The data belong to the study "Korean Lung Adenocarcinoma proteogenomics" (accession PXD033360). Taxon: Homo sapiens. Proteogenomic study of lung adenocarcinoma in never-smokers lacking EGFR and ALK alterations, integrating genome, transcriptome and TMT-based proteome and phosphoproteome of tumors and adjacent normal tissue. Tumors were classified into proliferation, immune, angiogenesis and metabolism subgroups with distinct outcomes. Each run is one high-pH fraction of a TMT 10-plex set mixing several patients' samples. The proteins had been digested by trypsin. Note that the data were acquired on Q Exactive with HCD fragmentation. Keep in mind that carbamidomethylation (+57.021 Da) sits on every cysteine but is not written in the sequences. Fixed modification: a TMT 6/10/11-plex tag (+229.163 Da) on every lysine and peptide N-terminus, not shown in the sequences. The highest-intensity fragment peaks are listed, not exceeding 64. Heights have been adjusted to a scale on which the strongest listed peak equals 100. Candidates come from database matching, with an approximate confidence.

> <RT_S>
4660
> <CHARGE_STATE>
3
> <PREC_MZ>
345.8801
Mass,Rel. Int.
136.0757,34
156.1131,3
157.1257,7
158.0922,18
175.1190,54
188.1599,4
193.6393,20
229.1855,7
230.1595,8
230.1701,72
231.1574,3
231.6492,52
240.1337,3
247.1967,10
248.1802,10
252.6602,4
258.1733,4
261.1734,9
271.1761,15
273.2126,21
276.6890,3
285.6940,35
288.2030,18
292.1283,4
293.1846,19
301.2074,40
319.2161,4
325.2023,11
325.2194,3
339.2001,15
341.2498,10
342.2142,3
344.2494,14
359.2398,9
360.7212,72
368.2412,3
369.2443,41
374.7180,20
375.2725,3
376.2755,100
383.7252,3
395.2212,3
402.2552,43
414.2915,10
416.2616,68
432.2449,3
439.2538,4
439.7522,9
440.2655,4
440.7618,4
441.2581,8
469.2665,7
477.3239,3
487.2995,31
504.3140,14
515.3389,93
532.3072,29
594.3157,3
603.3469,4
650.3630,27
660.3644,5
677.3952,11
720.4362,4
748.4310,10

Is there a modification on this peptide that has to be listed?
No reportable modification.

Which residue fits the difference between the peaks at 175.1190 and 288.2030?
Observed 113.0840, residue mass 113.0841, matched to leucine or isoleucine (L/I).

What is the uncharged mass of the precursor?
It is 1034.618 Da, since (m/z − 1.00728) × 3 gives that value.

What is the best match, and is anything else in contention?
RYAGALR
Conf.: 99%
Competing matches: none close

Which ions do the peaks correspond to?
136.0757 [immonium Y], 158.0922 [y1-17], 175.1190 [y1], 193.6393 [b1^2+], 230.1701 [intact tag], 271.1761 [y2-17], 288.2030 [y2], 292.1283 [int(YAG)], 339.2001 [b4^2+], 342.2142 [y3-17], 359.2398 [y3], 374.7180 [b5^2+], 416.2616 [y4], 487.2995 [y5], 532.3072 [b2-17], 603.3469 [b3-17], 650.3630 [y6], 660.3644 [b4-17], 677.3952 [b4], 720.4362 [a5], 748.4310 [b5]

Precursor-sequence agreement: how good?
The deviation from the calculated m/z of 345.8802 is -0.3 ppm.